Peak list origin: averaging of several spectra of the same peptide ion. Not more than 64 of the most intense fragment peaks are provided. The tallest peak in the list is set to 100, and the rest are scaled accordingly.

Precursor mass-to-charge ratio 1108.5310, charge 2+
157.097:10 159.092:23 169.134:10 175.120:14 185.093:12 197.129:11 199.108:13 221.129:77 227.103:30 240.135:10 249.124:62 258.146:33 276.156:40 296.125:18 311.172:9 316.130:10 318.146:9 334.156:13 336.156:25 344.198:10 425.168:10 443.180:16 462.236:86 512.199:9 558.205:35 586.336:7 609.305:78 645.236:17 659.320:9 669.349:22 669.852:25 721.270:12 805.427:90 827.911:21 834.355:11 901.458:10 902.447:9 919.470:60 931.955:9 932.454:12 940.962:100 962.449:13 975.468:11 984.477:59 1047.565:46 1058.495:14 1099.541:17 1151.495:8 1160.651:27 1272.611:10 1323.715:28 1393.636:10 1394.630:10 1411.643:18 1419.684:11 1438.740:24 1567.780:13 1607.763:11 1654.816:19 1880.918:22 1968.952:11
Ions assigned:
276.156,y2
462.236,y3
609.305,y4
805.427,y6
919.470,y7
1047.565,y8
1160.651,y9
1323.715,y10
1438.740,y11
1567.780,y12
1654.816,y13
827.911,y13^2
1880.918,y15
940.962,y15^2
984.477,y16^2
249.124,b2
336.156,b3
1411.643,b12
1607.763,b14
258.146,y2-18
901.458,y7-18
902.447,y7-17
931.955,y15-18^2
932.454,y15-17^2
975.468,y16-18^2
318.146,b3-18
1151.495,b10-18
1393.636,b12-18
962.449,b16-17^2
221.129,a2
157.097,int. SP-28
169.134,int. PV-28
185.093,int. SP
197.129,int. PV
199.108,int. PE-28
227.103,int. PE
311.172,int. NPV
316.130,int. WE
334.156,int. FW
344.198,int. PVF
443.180,int. PESE
558.205,int. PESED
659.320,int. PVFWE
721.270,int. PESEDY
159.092,imm. W
1394.630,b12-18 M+1
Interpretation: TFSPESEDYLKNPVFWEK - 99%
PTMs: none | Molecular formula: C104H146N22O32 | Calculated mass: 2215.0474 Da | Matched intensity: 86% | Protein's organism: Escherichia coli

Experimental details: Material from Escherichia coli was analysed. Note that fragmentation was by HCD.